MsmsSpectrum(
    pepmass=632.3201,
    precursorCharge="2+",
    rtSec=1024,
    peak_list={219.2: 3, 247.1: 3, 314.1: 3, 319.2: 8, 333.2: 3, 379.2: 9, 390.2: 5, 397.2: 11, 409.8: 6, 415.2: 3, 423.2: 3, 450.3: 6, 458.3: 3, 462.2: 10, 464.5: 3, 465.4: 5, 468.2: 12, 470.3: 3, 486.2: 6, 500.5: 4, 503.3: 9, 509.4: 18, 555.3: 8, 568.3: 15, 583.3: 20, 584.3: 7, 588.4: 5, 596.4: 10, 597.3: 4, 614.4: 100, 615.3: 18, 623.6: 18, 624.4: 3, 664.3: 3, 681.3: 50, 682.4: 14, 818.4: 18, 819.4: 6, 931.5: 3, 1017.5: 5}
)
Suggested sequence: FVAQHPNHTGR
Posterior probability: 99%
Monoisotopic mass: 1262.6269 Da | Intensity explained: 41% | From protein: Succinyl-diaminopimelate desuccinylase (dapE, Q8XBE0) | Position in protein: 114-124 | Protein's organism: Escherichia coli | Measured neutral mass: 1262.626 Da | Residues whose order the peaks leave open: F1-V2, A3-Q4, P6-N7, T9-R11
Peak labels: 219.2 a(2) | 247.1 b(2) | 333.2 y(3) | 409.8 y(7)(2+) | 470.3 y(4) | 509.4 y(9)(2+) | 555.3 a(5) | 583.3 b(5) | 623.6 p-H2O(2+) | 664.3 y(6)-NH3 | 681.3 y(6) | 682.4 y(6) M+1 | 818.4 y(7) | 819.4 y(7) M+1 | 931.5 b(8) | 1017.5 y(9)

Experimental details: Sample organism: Escherichia coli. Sample conditions: method: C18 nanoLC, Orbitrap Fusion Lumos, positive mode, DDA CID. Proteolysis: trypsin. The peptide ions were fragmented by CID. The fragment scans are low resolution (about ±0.5 m/z).